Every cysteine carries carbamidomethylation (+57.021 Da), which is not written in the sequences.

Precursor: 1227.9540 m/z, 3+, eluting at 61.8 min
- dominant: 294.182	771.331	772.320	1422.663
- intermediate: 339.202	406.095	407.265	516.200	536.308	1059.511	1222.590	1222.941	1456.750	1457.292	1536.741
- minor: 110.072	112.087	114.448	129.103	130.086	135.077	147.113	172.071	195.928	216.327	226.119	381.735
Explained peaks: b8 = 771.331 | y2 = 294.182 | y11 = 1422.663 | y9 = 1222.590 | y8 = 1059.511 | LPQ internal = 339.202 | y4 = 536.308 | y3 = 407.265 | PQ internal = 226.119 | y1-NH3 = 130.086 | y1-H2O = 129.103 | y1 = 147.113 | NG internal = 172.071 | imm R-NH3 = 112.087 | imm H = 110.072
Peptide matches:
  AVNGAENDPFVRPNLPQLLTLAEYHEQEEIFK	90%
Molecular formula: C166H253N43O52
Matched intensity: 59%
Bonds covered: 8 of 31
Protein match: Serine/threonine-protein kinase tousled-like 1 (TLK1, Q9UKI8)
Neutral mass: 3680.840 Da
Residues whose order the peaks leave open: A1-D8, P9-L21, A22-E23, H25-E28

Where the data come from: The material is from Homo sapiens. Digestion of the proteins employed trypsin. MS2 fragmentation method: HCD.